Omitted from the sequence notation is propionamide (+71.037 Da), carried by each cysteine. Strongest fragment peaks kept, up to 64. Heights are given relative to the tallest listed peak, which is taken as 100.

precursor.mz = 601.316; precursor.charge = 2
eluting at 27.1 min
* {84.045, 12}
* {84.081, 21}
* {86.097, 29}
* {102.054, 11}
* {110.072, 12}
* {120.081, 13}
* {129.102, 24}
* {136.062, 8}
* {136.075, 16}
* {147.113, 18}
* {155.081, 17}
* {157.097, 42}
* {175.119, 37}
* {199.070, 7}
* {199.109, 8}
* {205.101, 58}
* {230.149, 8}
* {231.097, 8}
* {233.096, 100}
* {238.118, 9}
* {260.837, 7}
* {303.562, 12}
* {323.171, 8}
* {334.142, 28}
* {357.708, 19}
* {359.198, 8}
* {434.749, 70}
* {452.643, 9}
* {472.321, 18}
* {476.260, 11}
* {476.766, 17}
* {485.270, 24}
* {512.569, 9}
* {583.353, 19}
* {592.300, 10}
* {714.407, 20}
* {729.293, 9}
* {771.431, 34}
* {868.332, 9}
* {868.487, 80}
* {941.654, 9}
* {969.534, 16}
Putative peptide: TMTPGPAVQATK (prob. 0.90)
PTMs: none
Theoretical neutral mass: 1200.6173 Da
From protein: Unconventional myosin-VI (MYO6, A0AAA9S676)
Protein's organism: Bos taurus
Observed mass: 1200.617 Da
Order taken from the database: T1-M2, P6-T11
Fragment ions: 84.045 Q-NH3 immonium; 84.081 K-NH3 immonium; 129.102 y_1-H2O; 147.113 y_1; 155.081 PG internal; 199.109 TP internal; 205.101 a_2; 230.149 y_2-H2O; 233.096 b_2; 323.171 PGPA internal; 334.142 b_3; 357.708 y_7^2+; 434.749 y_9^2+; 476.260 y_10-H2O^2+; 476.766 y_10-NH3^2+; 485.270 y_10^2+; 592.300 precursor-H2O^2+; 714.407 y_7; 771.431 y_8; 868.487 y_9; 969.534 y_10

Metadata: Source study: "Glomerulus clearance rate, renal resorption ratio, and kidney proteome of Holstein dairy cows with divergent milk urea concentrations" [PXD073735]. Sample source (organism): Bos taurus. Recorded for this sample: strain: German Holstein; material: kidney cortex and medulla; medium: total mixed ration, 15% crude protein. Proteolysis was carried out with trypsin. Instrument | Q Exactive HF.